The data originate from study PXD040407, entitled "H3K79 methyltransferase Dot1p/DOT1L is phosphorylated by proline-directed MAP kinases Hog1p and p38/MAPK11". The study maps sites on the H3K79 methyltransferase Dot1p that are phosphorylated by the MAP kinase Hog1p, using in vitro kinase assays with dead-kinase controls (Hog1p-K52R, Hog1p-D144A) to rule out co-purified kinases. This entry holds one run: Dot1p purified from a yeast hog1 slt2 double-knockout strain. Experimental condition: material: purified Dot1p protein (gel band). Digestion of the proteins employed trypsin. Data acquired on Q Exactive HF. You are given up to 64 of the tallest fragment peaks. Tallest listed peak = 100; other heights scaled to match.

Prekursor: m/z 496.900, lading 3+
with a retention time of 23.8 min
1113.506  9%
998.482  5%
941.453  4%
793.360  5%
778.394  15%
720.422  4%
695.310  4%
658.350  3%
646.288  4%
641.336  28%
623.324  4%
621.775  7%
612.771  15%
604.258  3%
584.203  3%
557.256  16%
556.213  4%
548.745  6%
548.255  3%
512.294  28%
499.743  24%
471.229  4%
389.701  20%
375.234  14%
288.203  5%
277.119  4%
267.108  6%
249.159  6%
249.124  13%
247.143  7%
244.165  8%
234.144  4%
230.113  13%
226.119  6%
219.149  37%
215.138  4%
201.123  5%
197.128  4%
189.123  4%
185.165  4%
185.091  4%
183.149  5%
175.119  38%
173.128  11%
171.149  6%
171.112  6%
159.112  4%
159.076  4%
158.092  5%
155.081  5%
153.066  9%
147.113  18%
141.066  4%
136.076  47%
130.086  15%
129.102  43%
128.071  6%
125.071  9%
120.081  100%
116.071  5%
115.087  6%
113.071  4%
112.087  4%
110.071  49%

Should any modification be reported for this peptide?
Yes, as follows: deamidation on N4.

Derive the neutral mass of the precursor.
It is 1487.678 Da, since (m/z − 1.00728) × 3 gives that value.

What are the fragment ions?
imm. H = 110.071, imm. R-NH3 = 112.087, imm. F = 120.081, imm. Y = 136.076, y_1-NH3 = 158.092, internal SL-CO = 173.128, y_1 = 175.119, internal SL = 201.123, a_2 = 219.149, b_2 = 247.143, internal FE-CO = 249.124, internal HE = 267.108, internal FE = 277.119, y_2 = 288.203, y_3 = 375.234, y_6++ = 389.701, y_7++ = 471.229, y_8++ = 499.743, y_4 = 512.294, y_9-H2O++ = 548.255, y_9-NH3++ = 548.745, y_9++ = 557.256, y_10-H2O++ = 612.771, y_10++ = 621.775, y_5-H2O = 623.324, y_5 = 641.336, y_11++ = 695.310, y_6 = 778.394, y_7 = 941.453, y_8 = 998.482, y_9 = 1113.506

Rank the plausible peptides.
1. VFEN[+0.9840]GYHEHSLR (confidence 99%)